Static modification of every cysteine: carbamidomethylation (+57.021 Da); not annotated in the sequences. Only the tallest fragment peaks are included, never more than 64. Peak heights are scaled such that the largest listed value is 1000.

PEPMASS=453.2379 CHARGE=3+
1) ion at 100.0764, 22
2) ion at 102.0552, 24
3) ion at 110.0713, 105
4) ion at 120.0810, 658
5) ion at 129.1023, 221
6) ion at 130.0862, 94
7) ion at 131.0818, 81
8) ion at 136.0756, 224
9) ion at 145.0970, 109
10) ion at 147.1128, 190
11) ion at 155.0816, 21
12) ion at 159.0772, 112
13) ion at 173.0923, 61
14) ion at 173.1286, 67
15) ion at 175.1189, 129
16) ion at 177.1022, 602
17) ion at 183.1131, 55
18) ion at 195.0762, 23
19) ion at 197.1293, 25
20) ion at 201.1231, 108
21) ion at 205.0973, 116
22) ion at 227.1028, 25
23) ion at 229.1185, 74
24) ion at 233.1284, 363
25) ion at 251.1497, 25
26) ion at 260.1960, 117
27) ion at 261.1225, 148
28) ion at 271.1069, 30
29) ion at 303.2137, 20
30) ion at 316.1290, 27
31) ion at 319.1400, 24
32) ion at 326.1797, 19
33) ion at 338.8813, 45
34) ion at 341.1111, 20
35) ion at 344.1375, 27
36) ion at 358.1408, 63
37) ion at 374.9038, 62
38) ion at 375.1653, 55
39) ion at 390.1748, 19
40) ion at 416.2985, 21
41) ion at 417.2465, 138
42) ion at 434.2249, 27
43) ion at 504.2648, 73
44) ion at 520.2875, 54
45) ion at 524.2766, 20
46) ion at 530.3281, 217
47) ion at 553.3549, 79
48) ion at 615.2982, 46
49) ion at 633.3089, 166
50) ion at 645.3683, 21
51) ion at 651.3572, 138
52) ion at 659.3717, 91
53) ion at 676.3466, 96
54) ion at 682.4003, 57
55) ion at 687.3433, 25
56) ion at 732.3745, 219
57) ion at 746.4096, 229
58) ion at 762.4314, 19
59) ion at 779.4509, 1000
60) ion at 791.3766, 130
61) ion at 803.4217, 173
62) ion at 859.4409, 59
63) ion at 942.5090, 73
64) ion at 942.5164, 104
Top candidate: GFNPYPEHLRK
Estimated confidence: 99%
PTMs: none; Precursor error: -1.5 ppm; Share of listed intensity explained: 56%; Backbone bonds with an ion: 9 of 10; Protein's organism: Verticillium dahliae
Ions assigned: 147.1128 = y1, 303.2137 = y2, 416.2985 = y3, 553.3549 = y4, 682.4003 = y5, 779.4509 = y6, 942.5164 = y7, 520.2875 = y8(2+), 205.0973 = b2, 319.1400 = b3, 129.1023 = y1-H2O, 130.0862 = y1-NH3, 762.4314 = y6-NH3, 177.1022 = a2, 227.1028 = PE internal, 233.1284 = PY-CO internal, 251.1497 = HL internal, 261.1225 = PY internal, 375.1653 = NPY internal, 102.0552 = imm. E, 110.0713 = imm. H, 120.0810 = imm. F, 136.0756 = imm. Y

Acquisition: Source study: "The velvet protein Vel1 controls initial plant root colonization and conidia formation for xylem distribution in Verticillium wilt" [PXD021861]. Sample source (organism): Verticillium dahliae JR2. Recorded for this sample: strain: JR2; material: mycelium; medium: potato dextrose medium; time: 72 h growth; extract: GFP-Trap affinity pull-down. Protease: trypsin. Recorded on Q Exactive HF. Fragments with a clear isotope pattern were recalculated as singly charged ions.